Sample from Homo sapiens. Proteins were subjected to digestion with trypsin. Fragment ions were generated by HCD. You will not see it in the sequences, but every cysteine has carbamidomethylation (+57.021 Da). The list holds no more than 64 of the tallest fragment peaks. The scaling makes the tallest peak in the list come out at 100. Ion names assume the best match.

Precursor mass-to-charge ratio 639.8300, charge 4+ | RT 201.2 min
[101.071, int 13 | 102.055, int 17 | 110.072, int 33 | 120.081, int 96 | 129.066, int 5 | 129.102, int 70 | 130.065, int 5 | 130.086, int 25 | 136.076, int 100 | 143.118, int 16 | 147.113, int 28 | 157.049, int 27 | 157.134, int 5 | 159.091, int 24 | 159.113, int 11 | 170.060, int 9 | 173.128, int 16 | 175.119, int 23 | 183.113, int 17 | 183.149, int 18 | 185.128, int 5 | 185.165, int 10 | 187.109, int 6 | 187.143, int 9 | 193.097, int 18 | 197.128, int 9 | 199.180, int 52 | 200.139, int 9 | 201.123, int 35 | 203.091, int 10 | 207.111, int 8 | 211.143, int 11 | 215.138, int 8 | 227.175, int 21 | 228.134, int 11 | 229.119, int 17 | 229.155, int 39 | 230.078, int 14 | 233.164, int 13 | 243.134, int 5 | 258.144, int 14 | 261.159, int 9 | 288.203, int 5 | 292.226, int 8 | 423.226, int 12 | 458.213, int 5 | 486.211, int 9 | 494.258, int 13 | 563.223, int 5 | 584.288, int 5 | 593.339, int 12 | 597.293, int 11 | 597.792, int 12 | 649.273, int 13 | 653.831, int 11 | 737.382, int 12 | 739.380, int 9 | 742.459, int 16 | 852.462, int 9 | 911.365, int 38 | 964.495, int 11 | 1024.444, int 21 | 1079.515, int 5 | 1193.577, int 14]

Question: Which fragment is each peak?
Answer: [(102.055, "E immonium"), (110.072, "H immonium"), (120.081, "F immonium"), (129.102, "y1-H2O"), (130.086, "y1-NH3"), (136.076, "Y immonium"), (147.113, "y1"), (199.180, "internal LI-CO"), (200.139, "internal KA"), (201.123, "internal DL-CO"), (207.111, "a2"), (227.175, "internal LI"), (228.134, "internal IN"), (229.119, "internal DL"), (230.078, "internal ND"), (258.144, "y2-H2O"), (423.226, "y3"), (458.213, "a4"), (486.211, "b4"), (494.258, "y4"), (563.223, "internal HYFD"), (597.293, "y10++"), (597.792, "y10++ 13C"), (649.273, "b5"), (653.831, "y11++"), (737.382, "y6"), (739.380, "b12++"), (911.365, "b7"), (964.495, "y8"), (1024.444, "b8"), (1193.577, "y10")]

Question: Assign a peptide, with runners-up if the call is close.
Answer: AYNHYFDLIIINDNLDKAFEK [90%]

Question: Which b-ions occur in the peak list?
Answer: b4, b5, b7, b8 and b12.

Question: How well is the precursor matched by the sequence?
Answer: The error is +8.3 ppm relative to the theoretical m/z of 639.8247.

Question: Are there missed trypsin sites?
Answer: 1: after K17.